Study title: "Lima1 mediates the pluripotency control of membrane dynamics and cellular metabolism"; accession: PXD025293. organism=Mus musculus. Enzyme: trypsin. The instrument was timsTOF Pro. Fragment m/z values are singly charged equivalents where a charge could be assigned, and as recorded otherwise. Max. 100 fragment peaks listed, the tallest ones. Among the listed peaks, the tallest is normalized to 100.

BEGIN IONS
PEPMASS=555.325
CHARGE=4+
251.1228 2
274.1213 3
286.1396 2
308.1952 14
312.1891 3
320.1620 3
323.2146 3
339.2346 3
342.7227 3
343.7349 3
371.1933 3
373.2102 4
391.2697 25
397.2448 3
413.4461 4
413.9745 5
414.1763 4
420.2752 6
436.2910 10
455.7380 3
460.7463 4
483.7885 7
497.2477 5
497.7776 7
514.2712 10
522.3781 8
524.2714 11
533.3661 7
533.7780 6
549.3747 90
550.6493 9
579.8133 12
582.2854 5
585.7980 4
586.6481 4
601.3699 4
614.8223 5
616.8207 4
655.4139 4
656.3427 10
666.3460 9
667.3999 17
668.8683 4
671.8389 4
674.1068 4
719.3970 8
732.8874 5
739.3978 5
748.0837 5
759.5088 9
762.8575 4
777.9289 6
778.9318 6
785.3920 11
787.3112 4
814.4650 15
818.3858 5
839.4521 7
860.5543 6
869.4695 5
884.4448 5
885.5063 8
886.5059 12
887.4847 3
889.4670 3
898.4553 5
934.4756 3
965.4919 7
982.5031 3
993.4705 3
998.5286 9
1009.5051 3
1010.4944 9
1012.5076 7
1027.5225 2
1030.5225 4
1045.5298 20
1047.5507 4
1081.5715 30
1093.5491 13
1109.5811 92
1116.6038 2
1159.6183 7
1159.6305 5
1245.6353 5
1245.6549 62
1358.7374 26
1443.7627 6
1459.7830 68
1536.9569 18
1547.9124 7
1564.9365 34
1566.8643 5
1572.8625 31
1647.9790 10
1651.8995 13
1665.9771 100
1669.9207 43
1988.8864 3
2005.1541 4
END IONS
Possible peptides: {"KLPPLPLTLSLC[+57.0215]AFLNHRK": 0.99}
Elemental formula: C103H172N28O24S | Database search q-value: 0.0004 | Source protein: Mitochondrial import receptor subunit TOM40 homolog (Tomm40, Q9QYA2) | Taxon: Mus musculus | Observed mass: 2217.271 Da
Peak annotations:
308.20	internal-LPP
312.19	internal-PLT
339.23	b3
436.29	b4
549.37	b5
579.81	y9++
614.82	y10-NH3++
667.40	y5
759.51	b7
777.93	y13-H2O++
814.47	y6
860.55	b8
885.51	y7
1045.53	y8
1245.65	y10
1358.74	y11
1459.78	y12
1572.86	y13
1651.90	y14-H2O
1669.92	y14